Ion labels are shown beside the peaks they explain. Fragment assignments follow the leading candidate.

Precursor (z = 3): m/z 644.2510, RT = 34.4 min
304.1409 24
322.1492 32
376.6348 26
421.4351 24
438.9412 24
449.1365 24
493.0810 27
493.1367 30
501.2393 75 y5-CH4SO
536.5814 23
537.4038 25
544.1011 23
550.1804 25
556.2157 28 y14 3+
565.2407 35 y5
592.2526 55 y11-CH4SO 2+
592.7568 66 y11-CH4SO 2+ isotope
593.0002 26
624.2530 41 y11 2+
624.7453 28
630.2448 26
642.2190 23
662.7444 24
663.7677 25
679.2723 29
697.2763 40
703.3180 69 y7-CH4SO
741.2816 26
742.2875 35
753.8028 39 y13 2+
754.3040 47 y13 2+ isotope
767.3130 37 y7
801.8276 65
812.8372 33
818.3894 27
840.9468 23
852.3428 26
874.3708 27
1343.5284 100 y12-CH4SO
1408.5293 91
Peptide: YTC[Carbamidomethyl]VC[Carbamidomethyl]PDHMAMGADM[Oxidation]R
Estimated probability: 0.90
Other contenders: -
Modified residues: carbamidomethylation on C3, carbamidomethylation on C5 and oxidation on M15
Theoretical neutral mass: 1929.7300 Da
Intensity explained: 40%
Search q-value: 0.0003
Source protein: Low-density lipoprotein receptor-like (ldlrb, A0A8D0DDB6)
Location: 701-716
Residues whose order the peaks leave open: Y1-T2, V4-C5, P6-M9, A10-M11, G12-R16

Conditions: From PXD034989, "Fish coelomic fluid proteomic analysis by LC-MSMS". Digestion of the proteins employed trypsin. The mass spectrometer used for acquisition was timsTOF Pro.